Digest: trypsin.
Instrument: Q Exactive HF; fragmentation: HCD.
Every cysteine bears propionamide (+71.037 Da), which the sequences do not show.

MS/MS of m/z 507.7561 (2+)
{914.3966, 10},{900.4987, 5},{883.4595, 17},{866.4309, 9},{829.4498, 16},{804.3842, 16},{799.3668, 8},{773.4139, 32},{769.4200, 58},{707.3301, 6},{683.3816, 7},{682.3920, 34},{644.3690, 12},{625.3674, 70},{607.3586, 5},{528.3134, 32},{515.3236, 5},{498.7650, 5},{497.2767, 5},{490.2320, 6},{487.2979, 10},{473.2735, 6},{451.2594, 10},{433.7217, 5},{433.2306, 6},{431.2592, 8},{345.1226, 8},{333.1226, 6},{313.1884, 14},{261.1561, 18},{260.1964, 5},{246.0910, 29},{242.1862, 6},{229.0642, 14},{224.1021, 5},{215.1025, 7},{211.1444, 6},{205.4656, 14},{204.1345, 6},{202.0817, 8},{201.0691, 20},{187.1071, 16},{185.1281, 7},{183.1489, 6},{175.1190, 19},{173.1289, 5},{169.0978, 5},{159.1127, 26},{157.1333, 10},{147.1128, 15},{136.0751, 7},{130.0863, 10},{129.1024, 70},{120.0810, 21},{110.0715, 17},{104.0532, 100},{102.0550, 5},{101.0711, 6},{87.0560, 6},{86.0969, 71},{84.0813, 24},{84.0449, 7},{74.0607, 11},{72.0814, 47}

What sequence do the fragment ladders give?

Given a precursor m/z of 507.7561 and a charge of 2+, the neutral mass equals 1013.498 Da.

Start at 19.018 (water plus a proton) and follow the y series from the C-terminus:
y1 147.1128: +128.0950 = K
y2 204.1345: +57.0217 = G
y3 261.1561: +57.0216 = G
y5 431.2592: +170.1031 = a gap consistent with A + V, or G + L/I
y6 528.3134: +97.0542 = P
y7 625.3674: +97.0540 = P
y8 682.3920: +57.0246 = G
y9 769.4200: +87.0280 = S
y10 883.4595: +114.0395 = N
The whole peptide (MH+) lies 131.05 above the last y ion, matching M

Start at 1.007 (a proton) and follow the b series from the N-terminus:
b2 246.0910: +245.0837 = a gap consistent with A + C(+71.04), or M + N
b3 333.1226: +87.0316 = S

Reading, N- to C-terminus: MNSGPP<170.1031>GGK (unresolved stretches are given as masses).

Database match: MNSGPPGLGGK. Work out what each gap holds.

- GL: calculated 170.106, observed 170.1031
The whole peptide comes to 1013.496 Da, against 1013.498 measured.

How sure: firm
Annotated peaks:
104.0532	imm(M)
86.0969	imm(L/I)
129.1024	y1-H2O
625.3674	y7
769.4200	y9
682.3920	y8
528.3134	y6
246.0910	b2
84.0813	imm(K-NH3)
261.1561	y3
883.4595	y10
187.1071	y2-NH3
147.1128	y1
313.1884	y7^2+
229.0642	b2-NH3
130.0863	y1-NH3
866.4309	y10-NH3
431.2592	y5
202.0817	NS internal
204.1345	y2
433.2306	y10-H2O^2+
333.1226	b3
87.0560	imm(N)
433.7217	y10-NH3^2+